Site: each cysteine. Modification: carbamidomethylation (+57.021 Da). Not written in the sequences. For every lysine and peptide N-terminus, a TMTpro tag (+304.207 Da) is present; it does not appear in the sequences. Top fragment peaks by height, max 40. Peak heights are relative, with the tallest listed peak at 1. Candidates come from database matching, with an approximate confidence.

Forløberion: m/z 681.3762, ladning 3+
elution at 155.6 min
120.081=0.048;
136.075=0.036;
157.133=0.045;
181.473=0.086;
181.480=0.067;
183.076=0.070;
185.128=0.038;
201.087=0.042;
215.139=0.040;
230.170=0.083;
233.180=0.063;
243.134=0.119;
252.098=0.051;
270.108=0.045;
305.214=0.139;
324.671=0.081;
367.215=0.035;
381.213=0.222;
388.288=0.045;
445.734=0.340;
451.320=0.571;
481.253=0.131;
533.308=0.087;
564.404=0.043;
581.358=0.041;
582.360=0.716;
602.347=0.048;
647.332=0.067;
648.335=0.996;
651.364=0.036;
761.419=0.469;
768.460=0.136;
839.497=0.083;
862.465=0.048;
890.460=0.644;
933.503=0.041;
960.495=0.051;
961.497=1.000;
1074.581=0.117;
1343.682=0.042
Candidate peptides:
1) PMDIEAIEASVMK, probability 99%
Molecular formula: C77[13C]14H154N16[15N]4O27S2
Share of listed intensity explained: 77%
Cleavages seen: 10 of 12
From protein: Pyruvate dehydrogenase E1 component subunit beta, mitochondrial (Pdhb, Q9D051)
Species: Mus musculus
Precursor neutral mass: 2041.107 Da
Order not fixed by the main ion series: P1-M2, S10-V11
Assigned peaks: 157.133 int. AI-CO; 183.076 int. EA-H2O; 185.128 int. AI; 201.087 int. EA; 215.139 int. IE-CO; 243.134 int. IE; 305.214 tag ion; 451.320 y1; 533.308 b2; 582.360 y2; 648.335 b3; 761.419 b4; 768.460 y4; 839.497 y5; 862.465 a5; 890.460 b5; 933.503 a6; 961.497 b6; 1074.581 b7; 1343.682 b10-H2O

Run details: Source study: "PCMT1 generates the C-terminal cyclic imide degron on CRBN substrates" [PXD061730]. Species listed for the study: Homo sapiens and Mus musculus. Sample conditions: run type: fraction series; material: hippocampus; tmt channels: wild type and Crbn knockout mice (4 each); fraction: 10. Proteins were proteolysed with trypsin. Precursors were fragmented using HCD; instrument: Orbitrap Eclipse.